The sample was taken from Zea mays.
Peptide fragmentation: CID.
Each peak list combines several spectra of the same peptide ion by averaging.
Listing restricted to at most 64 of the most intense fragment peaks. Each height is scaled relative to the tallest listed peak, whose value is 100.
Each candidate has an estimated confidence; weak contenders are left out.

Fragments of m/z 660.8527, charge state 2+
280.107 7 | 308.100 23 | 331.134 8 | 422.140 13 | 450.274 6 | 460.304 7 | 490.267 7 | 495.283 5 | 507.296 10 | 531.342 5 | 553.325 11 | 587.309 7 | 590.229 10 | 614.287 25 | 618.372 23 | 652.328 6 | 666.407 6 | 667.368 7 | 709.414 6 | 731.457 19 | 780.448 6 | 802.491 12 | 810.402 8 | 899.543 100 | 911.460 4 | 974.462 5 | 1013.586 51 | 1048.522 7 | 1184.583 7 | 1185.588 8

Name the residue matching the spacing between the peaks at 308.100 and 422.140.
The step is 114.040; asparagine (N) has residue mass 114.043 and matches it.

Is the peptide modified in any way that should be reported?
Yes. Reportable: carbamidomethylation on C2.

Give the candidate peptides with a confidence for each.
#1 FC[Carbamidomethyl]NPALSALISK (very strong, 99%)

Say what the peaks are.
{"280.107": "a2", "308.100": "b2", "422.140": "b3", "450.274": "y9 2+", "460.304": "y4", "507.296": "y10 2+", "531.342": "y5", "553.325": "int(PALSAL)", "587.309": "y11 2+", "590.229": "b5", "618.372": "y6", "652.328": "parent-NH3 2+", "731.457": "y7", "802.491": "y8", "899.543": "y9", "974.462": "b9", "1013.586": "y10"}

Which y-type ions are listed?
y4, y5, y6, y7, y8, y9, y10 and y11.

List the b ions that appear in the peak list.
b2, b3, b5 and b9.

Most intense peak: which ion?
That's y9 at m/z 899.543, in other words the last 9 residues (PALSALISK), charge 1+.